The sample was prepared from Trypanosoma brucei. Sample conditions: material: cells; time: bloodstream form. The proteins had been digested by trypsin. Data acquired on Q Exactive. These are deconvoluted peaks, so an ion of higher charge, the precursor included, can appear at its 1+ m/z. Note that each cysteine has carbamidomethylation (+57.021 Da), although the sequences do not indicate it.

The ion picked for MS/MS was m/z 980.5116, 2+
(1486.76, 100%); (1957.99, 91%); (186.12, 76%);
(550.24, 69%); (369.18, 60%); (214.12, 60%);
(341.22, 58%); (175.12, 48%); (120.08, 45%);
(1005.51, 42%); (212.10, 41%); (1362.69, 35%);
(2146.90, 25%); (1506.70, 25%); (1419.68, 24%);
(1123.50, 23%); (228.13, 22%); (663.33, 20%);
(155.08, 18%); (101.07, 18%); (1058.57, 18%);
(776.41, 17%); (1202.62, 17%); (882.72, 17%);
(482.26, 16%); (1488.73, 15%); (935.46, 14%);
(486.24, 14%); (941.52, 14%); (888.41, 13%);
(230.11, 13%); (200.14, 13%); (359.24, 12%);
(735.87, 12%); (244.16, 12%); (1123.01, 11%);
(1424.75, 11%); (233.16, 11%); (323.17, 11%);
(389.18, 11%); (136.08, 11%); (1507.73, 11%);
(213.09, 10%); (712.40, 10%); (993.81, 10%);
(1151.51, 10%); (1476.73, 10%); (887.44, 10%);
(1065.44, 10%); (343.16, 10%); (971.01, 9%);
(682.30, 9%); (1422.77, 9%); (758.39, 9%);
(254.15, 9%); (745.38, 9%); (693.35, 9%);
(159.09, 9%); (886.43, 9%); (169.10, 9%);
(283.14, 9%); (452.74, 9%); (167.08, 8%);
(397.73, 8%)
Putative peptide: ILNLSGCGSELQDLTALR
Assignment confidence: probable
PTMs: only the fixed ones | Formula: C82H142N24O29S | Mass error: -0.4 ppm | Explained intensity: 20%
What each peak is:
101.07 → imm(Q)
175.12 → y1
341.22 → b3
359.24 → y3
758.39 → b7
1058.57 → y9
1202.62 → y11
1362.69 → y12
1419.68 → y13
1488.73 → y14-H2O
1506.70 → y14